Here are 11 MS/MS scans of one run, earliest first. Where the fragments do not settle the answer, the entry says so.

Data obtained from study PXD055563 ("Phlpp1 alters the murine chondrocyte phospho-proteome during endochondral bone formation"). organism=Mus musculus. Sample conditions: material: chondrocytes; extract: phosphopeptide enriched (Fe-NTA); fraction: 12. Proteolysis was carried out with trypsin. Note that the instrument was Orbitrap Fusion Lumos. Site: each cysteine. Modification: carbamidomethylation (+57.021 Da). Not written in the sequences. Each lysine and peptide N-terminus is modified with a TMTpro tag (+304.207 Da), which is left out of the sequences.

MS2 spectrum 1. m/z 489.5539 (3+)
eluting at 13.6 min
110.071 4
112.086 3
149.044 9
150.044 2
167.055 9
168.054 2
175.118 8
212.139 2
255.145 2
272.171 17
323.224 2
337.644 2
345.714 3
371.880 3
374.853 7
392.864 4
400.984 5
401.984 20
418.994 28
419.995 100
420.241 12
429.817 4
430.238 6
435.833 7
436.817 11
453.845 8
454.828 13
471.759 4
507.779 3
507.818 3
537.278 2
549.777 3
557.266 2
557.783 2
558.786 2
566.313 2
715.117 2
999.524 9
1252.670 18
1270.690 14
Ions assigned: imm(R-NH3) at 112.09 | y1+ at 175.12 | y2-NH3+ at 255.15 | y2+ at 272.17 | b1+ at 420.24
First choice: DRRES[Phospho]S[Phospho]PR
Confidence: high
Competing matches: nothing close
Explained intensity: 12%; Cleavages seen: 3 of 7; Organism: Mus musculus

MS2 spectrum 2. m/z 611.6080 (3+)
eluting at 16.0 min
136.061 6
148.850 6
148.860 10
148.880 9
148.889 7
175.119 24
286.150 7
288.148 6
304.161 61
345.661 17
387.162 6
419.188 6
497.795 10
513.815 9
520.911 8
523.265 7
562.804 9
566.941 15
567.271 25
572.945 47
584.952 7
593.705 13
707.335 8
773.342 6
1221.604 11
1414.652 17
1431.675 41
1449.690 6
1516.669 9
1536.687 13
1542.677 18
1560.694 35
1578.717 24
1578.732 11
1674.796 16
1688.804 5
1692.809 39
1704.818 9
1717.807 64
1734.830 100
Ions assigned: y1+ at 175.12 | y2-H2O+ at 286.15 | y4++ at 288.15 | y2+ at 304.16 | y5++ at 345.66 | int DDR at 387.16 | y3+ at 419.19 | b7-H3PO4++ at 523.27 | b10-H3PO4+ at 1431.68
First choice: RS[Phospho]PSSEDDRDER
Confidence: low
Competing matches: RSPSS[Phospho]EDDRDER (very low); RSPS[Phospho]SEDDRDER (very low)
The site of the modification is ambiguous.
Organism: Mus musculus

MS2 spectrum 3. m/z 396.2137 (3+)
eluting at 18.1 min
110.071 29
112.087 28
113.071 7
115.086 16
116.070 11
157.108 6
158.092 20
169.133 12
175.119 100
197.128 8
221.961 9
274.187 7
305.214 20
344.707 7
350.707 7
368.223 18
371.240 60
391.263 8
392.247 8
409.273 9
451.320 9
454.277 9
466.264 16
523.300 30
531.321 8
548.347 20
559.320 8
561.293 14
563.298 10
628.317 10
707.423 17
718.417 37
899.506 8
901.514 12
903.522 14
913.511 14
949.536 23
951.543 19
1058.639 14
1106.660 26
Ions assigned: imm(R-NH3) at 112.09 | y1-H2O+ at 157.11 | y1-NH3+ at 158.09 | y1+ at 175.12 | y2+ at 274.19 | whole tag at 305.21 | y3+ at 371.24 | b1+ at 392.25 | y4-H3PO4+ at 454.28 | b2-NH3+ at 531.32 | b2+ at 548.35 | b4-H3PO4+ at 718.42
First choice: SRST[Phospho]PVR
Confidence: high
Competing matches: SRS[Phospho]TPVR (very low)
The site of the modification is ambiguous.
Explained intensity: 46%; Cleavages seen: 5 of 6; Organism: Mus musculus

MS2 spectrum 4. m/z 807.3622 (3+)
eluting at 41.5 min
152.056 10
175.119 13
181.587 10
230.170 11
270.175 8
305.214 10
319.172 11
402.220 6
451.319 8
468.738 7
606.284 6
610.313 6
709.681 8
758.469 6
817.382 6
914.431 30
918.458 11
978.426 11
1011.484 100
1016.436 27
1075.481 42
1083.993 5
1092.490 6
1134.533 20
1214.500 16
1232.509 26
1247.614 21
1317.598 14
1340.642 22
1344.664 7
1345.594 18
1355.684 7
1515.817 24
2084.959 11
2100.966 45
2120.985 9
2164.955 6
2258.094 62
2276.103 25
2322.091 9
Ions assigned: y1+ at 175.12 | whole tag at 305.21 | y3+ at 319.17 | b5-H3PO4++ at 402.22 | y6+ at 606.28 | y8-CH4SO+ at 817.38 | y9-CH4SO+ at 914.43 | b6-H3PO4+ at 918.46 | y9+ at 978.43 | y10-CH4SO+ at 1011.48 | b6+ at 1016.44 | y10+ at 1075.48 | b8-H3PO4+ at 1134.53 | b8-H2O+ at 1214.50 | b8+ at 1232.51 | b9-H3PO4+ at 1247.61 | y12+ at 1317.60 | y13-CH4SO+ at 1340.64 | b10-H3PO4+ at 1344.66 | b9+ at 1345.59
First choice: GSRS[Phospho]EDSELPPQM[Oxidation]ASEGSR
Confidence: low
Competing matches: GS[Phospho]RSEDSELPPQM[Oxidation]ASEGSR (low)
The site of the modification is ambiguous.
Organism: Mus musculus

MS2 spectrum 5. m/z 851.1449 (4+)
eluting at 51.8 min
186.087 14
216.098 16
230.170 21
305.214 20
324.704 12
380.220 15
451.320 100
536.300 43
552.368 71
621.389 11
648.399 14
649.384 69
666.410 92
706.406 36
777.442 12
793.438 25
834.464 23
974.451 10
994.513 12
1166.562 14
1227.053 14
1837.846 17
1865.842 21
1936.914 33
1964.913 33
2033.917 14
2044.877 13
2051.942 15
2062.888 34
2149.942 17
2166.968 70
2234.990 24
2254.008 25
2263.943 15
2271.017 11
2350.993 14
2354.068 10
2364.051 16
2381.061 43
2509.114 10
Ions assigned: int GQ at 186.09 | int SQ at 216.10 | whole tag at 305.21 | y3-H2O++ at 324.70 | y1+ at 451.32 | b3+ at 536.30 | y2+ at 552.37 | a4+ at 621.39 | y3-H2O+ at 648.40 | b4+ at 649.38 | y3+ at 666.41 | b5+ at 706.41 | y4-NH3+ at 777.44 | b6+ at 793.44 | y5-NH3+ at 834.46 | b8+ at 994.51 | b10+ at 1166.56 | b22-H3PO4++ at 1227.05 | b16-H3PO4+ at 1865.84 | b17-H3PO4+ at 1964.91 | b17-H2O+ at 2044.88 | b18-H3PO4+ at 2051.94 | b17+ at 2062.89 | b19-H3PO4+ at 2166.97 | b20-H3PO4+ at 2254.01
First choice: SGSLGSSNGDS[Phospho]DTEREVSDSQAGQNTK
Confidence: low
Competing matches: SGSLGSSNGDSDT[Phospho]EREVSDSQAGQNTK (very low); SGSLGSSNGDSDTEREVS[Phospho]DSQAGQNTK (very low); SGSLGSSNGDSDTEREVSDS[Phospho]QAGQNTK (very low)
The site of the modification is ambiguous.
Organism: Mus musculus

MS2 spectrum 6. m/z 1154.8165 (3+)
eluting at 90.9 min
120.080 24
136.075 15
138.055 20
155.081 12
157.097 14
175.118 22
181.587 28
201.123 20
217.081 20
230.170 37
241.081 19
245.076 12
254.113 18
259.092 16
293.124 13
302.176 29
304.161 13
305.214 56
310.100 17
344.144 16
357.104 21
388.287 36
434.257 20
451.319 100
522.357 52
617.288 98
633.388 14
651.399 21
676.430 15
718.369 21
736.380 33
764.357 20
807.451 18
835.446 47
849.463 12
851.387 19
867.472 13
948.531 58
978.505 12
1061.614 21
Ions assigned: imm(F) at 120.08 | y1+ at 175.12 | y2+ at 304.16 | whole tag at 305.21 | b1+ at 434.26 | y5+ at 617.29 | b4-H2O+ at 718.37 | b4+ at 736.38 | y6+ at 764.36 | a5+ at 807.45 | b5+ at 835.45 | y7+ at 851.39 | b6+ at 948.53 | b7+ at 1061.61
First choice: ESQSVLIADGDGS[Phospho]EVS[Phospho]DEEEASFPSEER
Confidence: low
Competing matches: ESQSVLIADGDGSEVS[Phospho]DEEEAS[Phospho]FPSEER (very low); ESQSVLIADGDGS[Phospho]EVSDEEEAS[Phospho]FPSEER (very low)
The site of the modification is ambiguous.
Organism: Mus musculus

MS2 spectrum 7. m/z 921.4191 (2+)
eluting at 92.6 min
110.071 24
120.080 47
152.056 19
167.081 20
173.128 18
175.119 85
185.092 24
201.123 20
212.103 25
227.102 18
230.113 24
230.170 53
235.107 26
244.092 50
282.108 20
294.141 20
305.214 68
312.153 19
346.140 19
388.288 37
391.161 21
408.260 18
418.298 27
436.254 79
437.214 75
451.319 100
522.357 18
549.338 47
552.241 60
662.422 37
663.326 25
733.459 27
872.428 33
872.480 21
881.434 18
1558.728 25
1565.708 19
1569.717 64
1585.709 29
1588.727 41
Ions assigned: imm(F) at 120.08 | y1+ at 175.12 | whole tag at 305.21 | a1+ at 408.26 | b1+ at 436.25 | y3+ at 437.21 | b2+ at 549.34 | y4+ at 552.24 | b3+ at 662.42 | b4+ at 733.46 | prec-H3PO4++ at 872.43
First choice: MLLAS[Phospho]TSSDDFDR
Confidence: low
Competing matches: MLLAST[Phospho]SSDDFDR (very low); MLLASTS[Phospho]SDDFDR (very low); MLLASTSS[Phospho]DDFDR (very low)
The site of the modification is ambiguous.
Organism: Mus musculus

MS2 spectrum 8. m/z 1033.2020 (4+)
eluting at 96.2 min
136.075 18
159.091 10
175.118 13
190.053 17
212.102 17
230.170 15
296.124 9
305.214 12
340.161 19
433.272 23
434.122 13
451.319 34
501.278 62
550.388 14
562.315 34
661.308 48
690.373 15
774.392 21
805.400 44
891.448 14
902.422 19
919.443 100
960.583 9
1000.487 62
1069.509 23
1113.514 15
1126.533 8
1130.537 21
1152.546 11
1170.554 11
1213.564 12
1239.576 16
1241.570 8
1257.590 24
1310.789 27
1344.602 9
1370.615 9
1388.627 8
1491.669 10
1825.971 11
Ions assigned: imm(Y) at 136.08 | imm(W) at 159.09 | y1+ at 175.12 | int NP at 212.10 | whole tag at 305.21 | int PNQ at 340.16 | b2+ at 433.27 | y4+ at 501.28 | b3+ at 562.32 | y5+ at 661.31 | b4+ at 690.37 | y6+ at 774.39 | b5+ at 805.40 | a6+ at 891.45 | b6-NH3+ at 902.42 | b6+ at 919.44 | y8+ at 1000.49 | y9-H3PO4+ at 1069.51 | b8-NH3+ at 1113.51 | b8+ at 1130.54 | y10-H3PO4+ at 1170.55 | b9-NH3+ at 1241.57 | y11-H3PO4+ at 1257.59 | y12-H3PO4+ at 1388.63 | b11-NH3+ at 1491.67
First choice: GAEQDNPNQYSWGENYAASSGLMSTS[Phospho]PELCPTQR
Confidence: high
Competing matches: nothing close
Explained intensity: 75%; Cleavages seen: 11 of 33; Organism: Mus musculus

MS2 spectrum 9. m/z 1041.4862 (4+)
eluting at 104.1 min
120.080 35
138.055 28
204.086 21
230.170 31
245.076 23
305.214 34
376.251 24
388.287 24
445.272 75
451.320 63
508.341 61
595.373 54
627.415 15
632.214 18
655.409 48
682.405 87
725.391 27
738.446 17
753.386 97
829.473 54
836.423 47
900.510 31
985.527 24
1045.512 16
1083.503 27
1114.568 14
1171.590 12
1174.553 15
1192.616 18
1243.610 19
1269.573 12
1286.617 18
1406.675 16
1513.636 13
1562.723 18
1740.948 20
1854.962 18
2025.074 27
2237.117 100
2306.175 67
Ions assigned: imm(F) at 120.08 | int ED at 245.08 | whole tag at 305.21 | b1+ at 376.25 | b2-H3PO4+ at 445.27 | y1+ at 451.32 | y2+ at 508.34 | y3+ at 595.37 | b4-H3PO4+ at 655.41 | y4+ at 682.41 | a4+ at 725.39 | b4+ at 753.39 | y5+ at 829.47 | b5-H2O+ at 836.42 | y6+ at 900.51 | b7-H3PO4+ at 985.53 | b7+ at 1083.50 | b9-H3PO4+ at 1171.59 | y8+ at 1192.62 | y17-NH3++ at 1243.61 | b9+ at 1269.57 | b10-H3PO4+ at 1286.62 | b11+ at 1513.64 | b12-H3PO4+ at 1562.72 | y11+ at 1854.96 | y13+ at 2025.07 | y16-H3PO4+ at 2306.18
First choice: AS[Phospho]PITNDGEDEFVPS[Phospho]DGLDKDEYAFSSGK
Confidence: very high
Competing matches: nothing close
Explained intensity: 76%; Cleavages seen: 14 of 28; Organism: Mus musculus

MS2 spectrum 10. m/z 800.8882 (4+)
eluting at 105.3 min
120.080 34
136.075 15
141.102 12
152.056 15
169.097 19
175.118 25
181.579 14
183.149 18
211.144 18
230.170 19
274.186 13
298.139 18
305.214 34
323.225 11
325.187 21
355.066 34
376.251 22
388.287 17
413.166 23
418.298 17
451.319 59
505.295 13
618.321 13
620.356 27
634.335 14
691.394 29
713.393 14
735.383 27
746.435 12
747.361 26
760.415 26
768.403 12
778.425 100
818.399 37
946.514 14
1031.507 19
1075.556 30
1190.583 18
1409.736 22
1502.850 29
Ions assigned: imm(F) at 120.08 | int PA-CO at 141.10 | int PA at 169.10 | y1+ at 175.12 | int PL-CO at 183.15 | int PL at 211.14 | y2+ at 274.19 | int PAE at 298.14 | whole tag at 305.21 | int PLN at 325.19 | int PAED at 413.17 | b1+ at 418.30 | y6-H3PO4+ at 618.32 | b3+ at 620.36 | b4+ at 691.39 | y7-H3PO4+ at 747.36 | b5-H2O+ at 760.42 | b5+ at 778.43 | y8-H3PO4+ at 818.40 | b7+ at 946.51 | y10-H3PO4+ at 1031.51 | b8+ at 1075.56 | b9+ at 1190.58 | y14-H3PO4+ at 1409.74
First choice: LSDASPAEDEQFVPAPLNVAETSSS[Phospho]VR
Confidence: low
Competing matches: LSDASPAEDEQFVPAPLNVAETS[Phospho]SSVR (very low); LSDASPAEDEQFVPAPLNVAETSS[Phospho]SVR (very low); LSDASPAEDEQFVPAPLNVAET[Phospho]SSSVR (very low)
The site of the modification is ambiguous.
Organism: Mus musculus

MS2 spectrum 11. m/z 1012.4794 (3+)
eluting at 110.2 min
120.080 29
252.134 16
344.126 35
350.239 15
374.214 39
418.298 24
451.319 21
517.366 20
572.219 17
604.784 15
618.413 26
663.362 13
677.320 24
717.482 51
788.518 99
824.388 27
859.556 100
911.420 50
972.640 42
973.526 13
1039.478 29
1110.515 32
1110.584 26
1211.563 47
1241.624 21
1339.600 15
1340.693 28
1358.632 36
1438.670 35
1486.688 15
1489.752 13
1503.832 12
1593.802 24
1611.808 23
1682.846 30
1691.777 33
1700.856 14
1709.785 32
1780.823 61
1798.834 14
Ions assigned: imm(F) at 120.08 | b1+ at 418.30 | b2+ at 517.37 | b3+ at 618.41 | b4+ at 717.48 | b5+ at 788.52 | b6+ at 859.56 | b7+ at 972.64 | b12+ at 1503.83
First choice: IVTVAAISQDSNPAT[Phospho]PNVSTNM[Oxidation]EEF
Confidence: low
Competing matches: IVTVAAISQDSNPATPNVS[Phospho]TNM[Oxidation]EEF (very low); IVTVAAISQDSNPATPNVST[Phospho]NM[Oxidation]EEF (very low)
The site of the modification is ambiguous.
Organism: Mus musculus